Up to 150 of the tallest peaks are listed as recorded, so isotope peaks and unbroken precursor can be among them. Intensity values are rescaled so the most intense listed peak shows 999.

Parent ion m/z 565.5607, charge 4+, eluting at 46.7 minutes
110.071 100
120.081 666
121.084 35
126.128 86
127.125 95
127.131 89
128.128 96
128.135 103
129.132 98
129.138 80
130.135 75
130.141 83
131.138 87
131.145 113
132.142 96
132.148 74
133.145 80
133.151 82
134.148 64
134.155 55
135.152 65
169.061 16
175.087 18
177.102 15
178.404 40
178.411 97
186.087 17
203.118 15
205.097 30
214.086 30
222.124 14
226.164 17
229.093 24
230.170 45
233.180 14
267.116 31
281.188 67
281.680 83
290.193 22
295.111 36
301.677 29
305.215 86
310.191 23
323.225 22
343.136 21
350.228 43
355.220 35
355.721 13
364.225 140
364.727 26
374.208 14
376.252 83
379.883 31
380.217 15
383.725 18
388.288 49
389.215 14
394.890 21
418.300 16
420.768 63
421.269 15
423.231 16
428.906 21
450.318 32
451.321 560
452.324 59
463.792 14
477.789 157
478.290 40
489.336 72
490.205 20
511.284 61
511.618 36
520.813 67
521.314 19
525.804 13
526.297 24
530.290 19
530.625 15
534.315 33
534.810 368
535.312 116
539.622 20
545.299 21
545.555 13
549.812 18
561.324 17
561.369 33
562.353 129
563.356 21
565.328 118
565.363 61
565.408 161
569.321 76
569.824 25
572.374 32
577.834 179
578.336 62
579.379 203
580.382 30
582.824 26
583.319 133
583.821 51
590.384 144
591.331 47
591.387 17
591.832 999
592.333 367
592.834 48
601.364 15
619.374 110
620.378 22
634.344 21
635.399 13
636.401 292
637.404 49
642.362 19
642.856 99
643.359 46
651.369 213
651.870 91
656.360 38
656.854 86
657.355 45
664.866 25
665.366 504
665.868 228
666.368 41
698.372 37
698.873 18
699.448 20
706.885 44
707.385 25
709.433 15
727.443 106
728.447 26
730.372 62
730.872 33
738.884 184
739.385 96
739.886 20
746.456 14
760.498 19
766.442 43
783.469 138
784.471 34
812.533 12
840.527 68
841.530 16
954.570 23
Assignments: y1 (451.32), y1 2+ (226.16), y2 (579.38), y2 2+ (290.19), y3 (636.40), y4 (783.47), b1 (376.25), b2 (489.34), b3 (590.38), b4 (727.44), b4 2+ (364.23), b5 (840.53), b5 2+ (420.77), b6 (954.57), b6 2+ (477.79), b7 2+ (534.81), b8 2+ (591.83), b9 2+ (665.37), b10 2+ (738.88), y2-H2O (561.37), y2-NH3 (562.35), y2-NH3 2+ (281.68), y3-NH3 (619.37), y3-NH3 2+ (310.19), y4-NH3 (766.44), y4-NH3 2+ (383.73), b3-H2O (572.37), b4-H2O (709.43), b4-H2O 2+ (355.22), b7-H2O 2+ (525.80), b7-NH3 2+ (526.30), b8-H2O 2+ (582.82), b8-NH3 2+ (583.32), b9-H2O 2+ (656.36), b9-NH3 2+ (656.85), b10-NH3 2+ (730.37), a4 (699.45), a5 (812.53), internal-FG-CO (177.10), internal-GQ (186.09), internal-FG (205.10), internal-NN (229.09), internal-FM(+15.99)-CO (267.12), internal-FM(+15.99) (295.11), internal-NNN (343.14), internal-NNNF (490.21), imm(H) (110.07), imm(F) (120.08), cleaved tag (305.22), reporter ion (126.13), reporter ion (127.13), reporter ion (127.13), reporter ion (128.13), reporter ion (128.14), reporter ion (129.13), reporter ion (129.14), reporter ion (130.14), reporter ion (130.14), reporter ion (131.14), reporter ion (131.15), reporter ion (132.14), reporter ion (132.15), reporter ion (133.15), reporter ion (133.15), reporter ion (134.15), reporter ion (134.16), reporter ion (135.15), imm(F) 13C (121.08), b4-H2O 2+ 13C (355.72), b4 2+ 13C (364.73), b5 2+ 13C (421.27), y1 13C (452.32), b6 2+ 13C (478.29), b7 2+ 13C (535.31), y2-NH3 13C (563.36), y2 13C (580.38), b8-NH3 2+ 13C (583.82), b3 13C (591.39), b8 2+ 13C (592.33), b8 2+ 13C2 (592.83), y3-NH3 13C (620.38), y3 13C (637.40), b9-NH3 2+ 13C (657.36), b9 2+ 13C (665.87), b9 2+ 13C2 (666.37), b4 13C (728.45), b10-NH3 2+ 13C (730.87), b10 2+ 13C (739.39), b10 2+ 13C2 (739.89), y4 13C (784.47), b5 13C (841.53)
Best hit: (+304.21)-AITHLNNNFM(+15.99)FGQK(+304.21)
Confidence in the match: confident
Other candidates: none close
Chemical formula: C89[13C]14H161N23[15N]4O27S
Monoisotopic mass: 2258.2127 Da
Bond coverage: 13 of 13
Source protein: Heterogeneous nuclear ribonucleoprotein L (HNRNPL, P14866)

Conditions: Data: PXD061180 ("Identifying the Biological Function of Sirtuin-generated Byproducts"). Species sampled: Homo sapiens. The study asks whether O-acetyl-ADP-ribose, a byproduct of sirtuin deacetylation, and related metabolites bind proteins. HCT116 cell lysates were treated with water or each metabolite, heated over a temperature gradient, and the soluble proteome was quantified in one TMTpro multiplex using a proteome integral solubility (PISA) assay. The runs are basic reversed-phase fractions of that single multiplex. The sample: strain: HCT116; material: cell lysate; extract: soluble fraction after 48-58 °C heat gradient; multiplexed treatments: water control, O-acetyl-ADP-ribose, ADP-ribose, nicotinamide, NAD, AMP (1 mM each). The proteins had been digested by trypsin. Instrument used: Orbitrap Fusion Lumos. Fragmentation used: HCD.